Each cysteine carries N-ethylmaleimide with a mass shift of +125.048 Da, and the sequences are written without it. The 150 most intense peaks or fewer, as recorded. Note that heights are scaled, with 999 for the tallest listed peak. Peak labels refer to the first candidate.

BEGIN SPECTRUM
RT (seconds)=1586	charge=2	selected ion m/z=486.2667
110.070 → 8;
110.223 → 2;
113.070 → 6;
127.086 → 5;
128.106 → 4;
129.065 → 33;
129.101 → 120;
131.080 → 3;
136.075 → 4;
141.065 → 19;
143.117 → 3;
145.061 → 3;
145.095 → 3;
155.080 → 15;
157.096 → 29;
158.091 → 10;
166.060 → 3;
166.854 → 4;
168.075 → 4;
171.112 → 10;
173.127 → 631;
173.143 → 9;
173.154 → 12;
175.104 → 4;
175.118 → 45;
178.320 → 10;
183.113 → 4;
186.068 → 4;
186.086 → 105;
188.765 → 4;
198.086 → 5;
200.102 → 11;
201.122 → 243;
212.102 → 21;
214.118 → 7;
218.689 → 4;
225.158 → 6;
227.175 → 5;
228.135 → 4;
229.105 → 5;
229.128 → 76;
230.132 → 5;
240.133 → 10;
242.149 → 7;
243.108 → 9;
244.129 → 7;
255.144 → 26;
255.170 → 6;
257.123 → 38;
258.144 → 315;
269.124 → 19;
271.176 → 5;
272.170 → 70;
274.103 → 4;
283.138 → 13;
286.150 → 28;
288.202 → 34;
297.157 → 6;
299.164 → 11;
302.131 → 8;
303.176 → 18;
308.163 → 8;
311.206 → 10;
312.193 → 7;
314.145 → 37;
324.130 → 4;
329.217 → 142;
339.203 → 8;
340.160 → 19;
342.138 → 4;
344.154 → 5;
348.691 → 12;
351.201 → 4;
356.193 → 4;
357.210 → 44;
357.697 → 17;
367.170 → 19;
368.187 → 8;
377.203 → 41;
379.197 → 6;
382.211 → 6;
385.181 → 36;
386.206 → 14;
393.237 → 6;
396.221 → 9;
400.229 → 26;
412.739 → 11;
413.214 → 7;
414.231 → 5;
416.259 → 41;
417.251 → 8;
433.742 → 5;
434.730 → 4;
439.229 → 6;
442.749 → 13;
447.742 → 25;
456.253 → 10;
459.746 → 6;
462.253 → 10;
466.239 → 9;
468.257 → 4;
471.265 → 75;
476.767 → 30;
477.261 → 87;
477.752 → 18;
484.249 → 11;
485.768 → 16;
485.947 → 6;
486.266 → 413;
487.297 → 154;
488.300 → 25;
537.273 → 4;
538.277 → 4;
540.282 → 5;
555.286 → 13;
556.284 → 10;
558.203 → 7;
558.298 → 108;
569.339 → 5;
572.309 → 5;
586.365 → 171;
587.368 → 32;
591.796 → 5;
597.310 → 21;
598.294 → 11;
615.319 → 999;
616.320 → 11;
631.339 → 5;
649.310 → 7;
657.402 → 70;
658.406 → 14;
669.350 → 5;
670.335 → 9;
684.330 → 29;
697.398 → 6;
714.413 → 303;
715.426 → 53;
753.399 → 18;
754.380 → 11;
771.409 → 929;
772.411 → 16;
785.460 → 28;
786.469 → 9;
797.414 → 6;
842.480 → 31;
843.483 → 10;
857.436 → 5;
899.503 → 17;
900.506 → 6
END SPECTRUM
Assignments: 129.101 is internal-GV-CO | 143.117 is internal-LG-CO | 145.061 is internal-GS | 157.096 is internal-GV | 158.091 is y1-NH3+ | 171.112 is internal-LG | 173.127 is a2+ | 175.118 is y1+ | 183.113 is b2-H2O+ | 200.102 is internal-AQ | 201.122 is b2+ | 214.118 is internal-GVG | 240.133 is b3-H2O+ | 244.129 is internal-VGS | 255.144 is y2-NH3+ | 258.144 is b3+ | 272.170 is y2+ | 297.157 is internal-AQP | 308.163 is y6++ | 329.217 is a4+ | 339.203 is b4-H2O+ | 344.154 is internal-GSAQ | 348.691 is y7-H2O++ | 357.210 is b4+ | 357.697 is y7++ | 377.203 is y8-H2O++ | 386.206 is y8++ | 396.221 is b5-H2O+ | 400.229 is y3+ | 414.231 is b5+ | 433.742 is y9-H2O++ | 442.749 is y9++ | 471.265 is y4+ | 477.261 is prec-H2O++ | 477.752 is prec-NH3++ | 486.266 is prec++ | 540.282 is y5-H2O+ | 558.298 is y5+ | 572.309 is b7+ | 597.310 is y6-H2O+ | 598.294 is y6-NH3+ | 615.319 is y6+ | 616.320 is y6+ 13C | 753.399 is y8-H2O+ | 754.380 is y8-NH3+ | 771.409 is y8+ | 772.411 is y8+ 13C | 797.414 is b9+
Peptide call: SLGVGSAQPR
Confidence: near certain
Elemental formula: C40H70N14O14
Intensity explained: 70%
Cleavages seen: 9 of 9
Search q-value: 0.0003
Measured neutral mass: 970.519 Da
Stretches of unproven order: none

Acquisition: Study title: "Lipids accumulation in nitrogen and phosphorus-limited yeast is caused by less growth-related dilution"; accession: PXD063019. The study's record names Yarrowia lipolytica and Rhodotorula toruloides. The sample: strain: IFO0880; material: cells; method: label-free data-dependent acquisition, Orbitrap Fusion Lumos. The protease used was trypsin. Precursor fragmentation: HCD.